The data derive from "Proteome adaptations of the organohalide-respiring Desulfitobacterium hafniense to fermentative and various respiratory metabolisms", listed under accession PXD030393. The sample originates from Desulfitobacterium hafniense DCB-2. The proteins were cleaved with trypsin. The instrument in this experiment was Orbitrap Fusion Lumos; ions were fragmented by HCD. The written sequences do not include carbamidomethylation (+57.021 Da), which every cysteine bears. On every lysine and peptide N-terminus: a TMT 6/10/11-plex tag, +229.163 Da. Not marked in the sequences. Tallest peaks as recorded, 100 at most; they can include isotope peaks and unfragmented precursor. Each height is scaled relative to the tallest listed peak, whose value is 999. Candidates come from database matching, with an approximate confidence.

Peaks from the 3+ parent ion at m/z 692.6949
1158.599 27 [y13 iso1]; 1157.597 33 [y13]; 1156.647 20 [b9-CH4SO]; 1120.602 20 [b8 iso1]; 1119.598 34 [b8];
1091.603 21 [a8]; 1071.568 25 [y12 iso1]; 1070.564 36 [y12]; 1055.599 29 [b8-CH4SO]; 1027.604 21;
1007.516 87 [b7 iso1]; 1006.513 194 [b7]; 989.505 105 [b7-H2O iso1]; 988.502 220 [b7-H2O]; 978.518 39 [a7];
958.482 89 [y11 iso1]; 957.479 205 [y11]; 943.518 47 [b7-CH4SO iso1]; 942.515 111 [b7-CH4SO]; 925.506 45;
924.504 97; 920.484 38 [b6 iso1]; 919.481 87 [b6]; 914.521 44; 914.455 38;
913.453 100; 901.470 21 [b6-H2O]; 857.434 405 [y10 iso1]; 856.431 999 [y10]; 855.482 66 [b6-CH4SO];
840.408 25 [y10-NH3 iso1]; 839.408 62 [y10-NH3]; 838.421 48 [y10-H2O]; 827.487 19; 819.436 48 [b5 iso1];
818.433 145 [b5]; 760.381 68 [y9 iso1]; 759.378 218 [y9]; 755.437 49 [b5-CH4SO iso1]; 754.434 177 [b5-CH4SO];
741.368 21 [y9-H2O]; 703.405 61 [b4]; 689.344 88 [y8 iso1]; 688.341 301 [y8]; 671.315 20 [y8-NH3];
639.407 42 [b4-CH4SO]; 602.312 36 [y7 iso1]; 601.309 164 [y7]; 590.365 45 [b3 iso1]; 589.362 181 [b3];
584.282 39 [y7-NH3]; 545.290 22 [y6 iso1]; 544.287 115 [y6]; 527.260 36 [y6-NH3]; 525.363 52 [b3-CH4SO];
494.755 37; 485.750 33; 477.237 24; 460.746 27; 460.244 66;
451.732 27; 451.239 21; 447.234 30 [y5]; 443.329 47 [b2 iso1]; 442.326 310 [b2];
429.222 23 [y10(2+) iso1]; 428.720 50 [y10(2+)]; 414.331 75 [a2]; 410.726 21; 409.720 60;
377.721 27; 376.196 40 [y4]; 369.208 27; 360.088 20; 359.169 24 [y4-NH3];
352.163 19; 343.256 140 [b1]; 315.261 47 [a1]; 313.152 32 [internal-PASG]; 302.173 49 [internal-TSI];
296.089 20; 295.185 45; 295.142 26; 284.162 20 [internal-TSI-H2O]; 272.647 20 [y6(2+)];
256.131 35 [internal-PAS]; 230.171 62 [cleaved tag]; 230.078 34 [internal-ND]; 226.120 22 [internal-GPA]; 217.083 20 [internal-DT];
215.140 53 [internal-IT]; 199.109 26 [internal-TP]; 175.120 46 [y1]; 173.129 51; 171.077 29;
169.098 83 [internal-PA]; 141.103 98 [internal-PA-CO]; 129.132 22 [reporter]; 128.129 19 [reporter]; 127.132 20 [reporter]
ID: LVM[Oxidation]NDTSITPASGPAGGSR, probability 0.99
Modified residues: oxidation on M3; Formula: C83[13C]4H147N24[15N]O31S; Theoretical neutral mass: 2075.0520 Da; Matched intensity: 87%; Backbone bonds with an ion: 16 of 18; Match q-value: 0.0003; Protein's organism: Desulfitobacterium hafniense; Observed mass: 2075.063 Da; Order taken from the database: G16-S18